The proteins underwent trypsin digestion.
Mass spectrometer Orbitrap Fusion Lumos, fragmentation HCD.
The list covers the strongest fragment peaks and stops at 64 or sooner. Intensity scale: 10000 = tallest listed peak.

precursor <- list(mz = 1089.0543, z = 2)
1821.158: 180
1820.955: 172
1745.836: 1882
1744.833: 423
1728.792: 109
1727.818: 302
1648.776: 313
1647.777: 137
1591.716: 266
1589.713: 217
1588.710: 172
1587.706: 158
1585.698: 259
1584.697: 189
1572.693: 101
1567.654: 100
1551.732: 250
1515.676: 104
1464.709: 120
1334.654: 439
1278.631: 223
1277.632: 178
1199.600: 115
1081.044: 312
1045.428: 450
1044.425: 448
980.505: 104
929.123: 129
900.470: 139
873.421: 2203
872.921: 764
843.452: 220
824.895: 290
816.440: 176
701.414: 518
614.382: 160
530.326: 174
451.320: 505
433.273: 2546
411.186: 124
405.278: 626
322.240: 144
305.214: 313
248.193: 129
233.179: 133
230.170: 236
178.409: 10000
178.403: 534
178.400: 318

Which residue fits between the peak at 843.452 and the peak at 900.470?
Gap 57.018: glycine (G), residue mass 57.021.

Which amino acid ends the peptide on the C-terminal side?
K, that is, lysine.

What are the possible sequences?
[TMTpro]-QPPSEGPSNYDSYK[TMTpro] [near certain]

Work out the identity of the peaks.
305.214 cleaved tag, 405.278 a1, 411.186 int(PPSE), 433.273 b1, 451.320 y1, 530.326 b2, 614.382 y2, 701.414 y3, 816.440 y4, 843.452 b5, 872.921 y13++, 900.470 b6, 980.505 b7-NH3, 1277.632 y8, 1278.631 y8 isotope, 1334.654 y9, 1647.777 y12, 1727.818 y13-NH3, 1744.833 y13

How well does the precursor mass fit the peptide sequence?
m/z (calc) = 1089.0540; error = +0.3 ppm.